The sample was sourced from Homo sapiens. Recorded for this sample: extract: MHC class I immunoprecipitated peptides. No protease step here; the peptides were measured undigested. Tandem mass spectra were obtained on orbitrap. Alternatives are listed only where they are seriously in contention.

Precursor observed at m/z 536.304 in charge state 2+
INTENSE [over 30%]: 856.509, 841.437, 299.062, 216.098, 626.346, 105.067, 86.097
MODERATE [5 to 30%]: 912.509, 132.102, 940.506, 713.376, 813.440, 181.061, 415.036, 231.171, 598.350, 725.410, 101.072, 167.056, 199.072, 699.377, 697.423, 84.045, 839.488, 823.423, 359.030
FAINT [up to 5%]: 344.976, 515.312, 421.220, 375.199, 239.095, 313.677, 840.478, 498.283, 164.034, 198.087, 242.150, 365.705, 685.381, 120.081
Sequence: SQPRIMQVI (95%)
PTMs: none | Calculated mass: 1070.5906 Da | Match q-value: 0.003 | Protein: Phospholipid phosphatase-related protein type 4 (PLPPR4, Q7Z2D5) | Residues the ladder does not order: S1-Q2, P3-M6
Peaks accounted for: 856.509 y7; 841.437 b7; 216.098 b2; 626.346 PRIMQ internal; 86.097 Imm-L/I; 912.509 a8; 132.102 y1; 940.506 b8; 713.376 b6; 813.440 a7; 231.171 y2; 725.410 PRIMQV internal; 101.072 Imm-Q; 199.072 b2-NH3; 84.045 Imm-Q-NH3; 839.488 y7-NH3; 823.423 b7-H2O; 421.220 b7++; 498.283 PRIM internal; 198.087 b2-H2O; 685.381 a6